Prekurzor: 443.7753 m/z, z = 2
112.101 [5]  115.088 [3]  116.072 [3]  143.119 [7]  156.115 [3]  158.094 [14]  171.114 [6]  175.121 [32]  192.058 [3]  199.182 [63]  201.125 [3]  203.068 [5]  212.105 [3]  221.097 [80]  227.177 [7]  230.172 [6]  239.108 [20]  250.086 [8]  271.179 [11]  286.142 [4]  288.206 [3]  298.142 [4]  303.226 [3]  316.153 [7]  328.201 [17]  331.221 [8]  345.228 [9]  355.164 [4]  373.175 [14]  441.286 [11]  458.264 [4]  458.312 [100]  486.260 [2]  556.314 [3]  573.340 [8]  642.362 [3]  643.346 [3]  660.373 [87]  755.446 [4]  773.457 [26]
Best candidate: IISDLGLR
Estimated confidence: high, 99%
Elemental formula: C39H71N11O12 | Calculated mass: 885.5284 Da | Error: +8.7 ppm | Intensity explained: 74% | Bond coverage: 7 of 7 | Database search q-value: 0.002 | Source protein: Small ribosomal subunit protein uS15 (rpsO, Q24UJ1) | Protein positions: 80-87 | Species: Desulfitobacterium hafniense
Assigned peaks: 175.121: y1+, 288.206: y2+, 345.228: y3+, 458.312: y4+, 573.340: y5+, 660.373: y6+, 773.457: y7+, 227.177: b2+, 158.094: y1-NH3+, 271.179: y2-NH3+, 328.201: y3-NH3+, 441.286: y4-NH3+, 556.314: y5-NH3+, 642.362: y6-H2O+, 643.346: y6-NH3+, 755.446: y7-H2O+, 199.182: a2+, 143.119: internal-LG-CO, 171.114: internal-LG, 201.125: internal-IS, 203.068: internal-SD, 286.142: internal-DLG, 298.142: internal-ISD-H2O, 316.153: internal-ISD, 373.175: internal-SDLG

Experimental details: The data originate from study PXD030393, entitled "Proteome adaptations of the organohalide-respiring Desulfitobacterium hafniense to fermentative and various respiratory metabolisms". Sampled organism(s): Desulfitobacterium hafniense DCB-2. Conditions of this sample: strain: DCB-2; material: cells; extract: OFF-Gel peptide fraction; fraction: 04. Proteins were digested with trypsin. Mass spectrometer Orbitrap Fusion Lumos, fragmentation HCD.